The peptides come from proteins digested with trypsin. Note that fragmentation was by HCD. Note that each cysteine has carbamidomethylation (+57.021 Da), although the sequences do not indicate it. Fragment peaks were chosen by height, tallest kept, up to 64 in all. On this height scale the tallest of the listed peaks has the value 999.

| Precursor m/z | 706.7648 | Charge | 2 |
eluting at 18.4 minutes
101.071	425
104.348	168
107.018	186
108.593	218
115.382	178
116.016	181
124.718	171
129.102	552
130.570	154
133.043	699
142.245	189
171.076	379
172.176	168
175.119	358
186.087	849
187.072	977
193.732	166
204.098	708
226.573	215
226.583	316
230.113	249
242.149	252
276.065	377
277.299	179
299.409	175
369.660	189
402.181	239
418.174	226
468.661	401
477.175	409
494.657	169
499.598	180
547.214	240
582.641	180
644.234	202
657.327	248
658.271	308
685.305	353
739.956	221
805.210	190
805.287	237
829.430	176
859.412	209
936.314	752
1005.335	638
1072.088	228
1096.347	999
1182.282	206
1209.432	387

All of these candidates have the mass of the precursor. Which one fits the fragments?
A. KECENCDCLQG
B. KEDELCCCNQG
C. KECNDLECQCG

Selected: A, KECENCDCLQG. Count the b and y ions that match: 7 for A, 2 for B and 1 for C.

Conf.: confident, 99%
Peak annotations:
204.10,y2 +QG
418.17,b3 +KEC
547.21,b4 +E
936.31,b7 +NCD
468.66,b7^2
1096.35,b8 +C
1209.43,b9 +L
186.09,y2-H2O
187.07,y2-NH3
644.23,b5-NH3
402.18,int CLQ
101.07,Q immonium
133.04,C(cam) immonium